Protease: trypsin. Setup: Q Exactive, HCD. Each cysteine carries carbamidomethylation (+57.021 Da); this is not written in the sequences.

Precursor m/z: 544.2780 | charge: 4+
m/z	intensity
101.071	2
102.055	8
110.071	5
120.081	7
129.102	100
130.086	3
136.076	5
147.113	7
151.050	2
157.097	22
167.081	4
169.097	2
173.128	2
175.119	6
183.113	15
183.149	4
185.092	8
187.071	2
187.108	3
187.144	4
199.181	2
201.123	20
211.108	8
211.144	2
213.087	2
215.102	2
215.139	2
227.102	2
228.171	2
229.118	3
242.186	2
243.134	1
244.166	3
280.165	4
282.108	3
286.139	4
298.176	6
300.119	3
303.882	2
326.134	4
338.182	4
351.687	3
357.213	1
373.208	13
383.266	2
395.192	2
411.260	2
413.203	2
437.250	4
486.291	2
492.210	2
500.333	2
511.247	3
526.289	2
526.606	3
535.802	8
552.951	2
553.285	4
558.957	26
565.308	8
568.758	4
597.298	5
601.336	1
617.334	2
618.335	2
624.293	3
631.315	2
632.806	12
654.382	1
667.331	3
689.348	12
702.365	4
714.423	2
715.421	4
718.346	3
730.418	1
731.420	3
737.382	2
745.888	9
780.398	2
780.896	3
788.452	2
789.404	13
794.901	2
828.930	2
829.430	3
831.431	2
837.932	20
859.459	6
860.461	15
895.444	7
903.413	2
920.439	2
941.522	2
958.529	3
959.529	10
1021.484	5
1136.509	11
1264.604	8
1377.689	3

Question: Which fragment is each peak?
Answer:
- 175.12: y1
- 338.18: y2
- 437.25: y3
- 565.31: y4
- 702.37: y5
- 351.69: y5^2+
- 920.44: y6
- 1021.48: y7
- 511.25: y7^2+
- 1136.51: y8
- 568.76: y8^2+
- 1264.60: y9
- 632.81: y9^2+
- 1377.69: y10
- 689.35: y10^2+
- 745.89: y11^2+
- 789.40: y12^2+
- 526.61: y12^3+
- 837.93: y13^2+
- 558.96: y13^3+
- 895.44: y14^2+
- 157.10: b2
- 286.14: b3
- 667.33: b17^3+
- 903.41: y6-17
- 624.29: y9-17^2+
- 737.38: y11-17^2+
- 780.40: y12-18^2+
- 780.90: y12-17^2+
- 828.93: y13-18^2+
- 129.10: a2
- 167.08: int(PS-18)
- 173.13: int(SL-28)
- 183.11: int(SL-18)
- 185.09: int(PS)
- 187.11: int(VD-28)
- 201.12: int(SL)
- 211.11: int(VE-18)
- 213.09: int(DP)
- 215.10: int(VD)
- 229.12: int(VE)
- 242.19: int(IK)
- 280.17: int(PSL-18)
- 282.11: int(DPS-18)
- 298.18: int(PSL)
- 300.12: int(DPS)
- 357.21: int(IKD)
- 411.26: int(PSLI)
- 413.20: int(DPSL)
- 654.38: int(PSLIKD)
- 101.07: imm(Q)
- 102.06: imm(E)
- 110.07: imm(H)
- 136.08: imm(Y)
- 829.43: y13-18^2+ isotope

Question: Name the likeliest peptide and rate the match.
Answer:
* GVEVDPSLIKDTW(diox)HQVYR | fairly high, 90%

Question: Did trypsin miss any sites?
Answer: Number missed: 1, directly after K10.

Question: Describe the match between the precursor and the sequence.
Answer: The expected m/z is 544.2774, making the error +1.2 ppm.